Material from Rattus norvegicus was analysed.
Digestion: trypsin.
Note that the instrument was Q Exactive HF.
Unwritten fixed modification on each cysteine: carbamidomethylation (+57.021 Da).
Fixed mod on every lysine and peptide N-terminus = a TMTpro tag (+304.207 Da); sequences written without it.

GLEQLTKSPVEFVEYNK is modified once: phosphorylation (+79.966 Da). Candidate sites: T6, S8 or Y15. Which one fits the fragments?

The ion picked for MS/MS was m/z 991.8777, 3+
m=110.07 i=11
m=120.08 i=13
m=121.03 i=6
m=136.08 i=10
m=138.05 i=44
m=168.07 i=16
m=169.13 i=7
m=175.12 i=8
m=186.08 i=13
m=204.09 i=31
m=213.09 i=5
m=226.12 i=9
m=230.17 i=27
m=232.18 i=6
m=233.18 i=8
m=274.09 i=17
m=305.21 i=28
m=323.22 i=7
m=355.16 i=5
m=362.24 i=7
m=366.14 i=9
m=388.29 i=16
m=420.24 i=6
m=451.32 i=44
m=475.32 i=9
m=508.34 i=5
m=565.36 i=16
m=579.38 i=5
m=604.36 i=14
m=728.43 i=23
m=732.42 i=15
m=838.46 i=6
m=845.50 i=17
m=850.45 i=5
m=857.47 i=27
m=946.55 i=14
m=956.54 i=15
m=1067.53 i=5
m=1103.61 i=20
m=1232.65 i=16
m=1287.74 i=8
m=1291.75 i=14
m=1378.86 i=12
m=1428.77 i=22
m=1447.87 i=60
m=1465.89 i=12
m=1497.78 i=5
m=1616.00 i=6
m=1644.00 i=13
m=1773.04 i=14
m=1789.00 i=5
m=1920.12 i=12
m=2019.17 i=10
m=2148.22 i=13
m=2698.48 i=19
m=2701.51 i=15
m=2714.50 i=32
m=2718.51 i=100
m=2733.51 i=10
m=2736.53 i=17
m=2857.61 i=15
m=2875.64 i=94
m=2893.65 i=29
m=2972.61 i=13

Checked against b6 at 946.55 and b7 at 1378.86: S8 fits, no fit for T6. The modification must be on S8, not on Y15, to fit y3 at 728.43, y4 at 857.47 and y9 at 1428.77. So it is S8: GLEQLTKS[+79.9663]PVEFVEYNK.

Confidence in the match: secure, 99%
Fragment matches: {"y1": 451.32, "y2": 565.36, "y3": 728.43, "y4": 857.47, "y5": 956.54, "y6": 1103.61, "y7": 1232.65, "y9": 1428.77, "b1": 362.24, "b2": 475.32, "b3": 604.36, "b4": 732.42, "b5": 845.50, "b6": 946.55, "b7": 1378.86, "y10-H3PO4": 1497.78, "b8-H3PO4": 1447.87, "b10-H3PO4": 1644.00, "b11-H3PO4": 1773.04, "b12-H3PO4": 1920.12, "b13-H3PO4": 2019.17, "b14-H3PO4": 2148.22, "F immonium": 120.08, "Y immonium": 136.08, "tag ion": 305.21}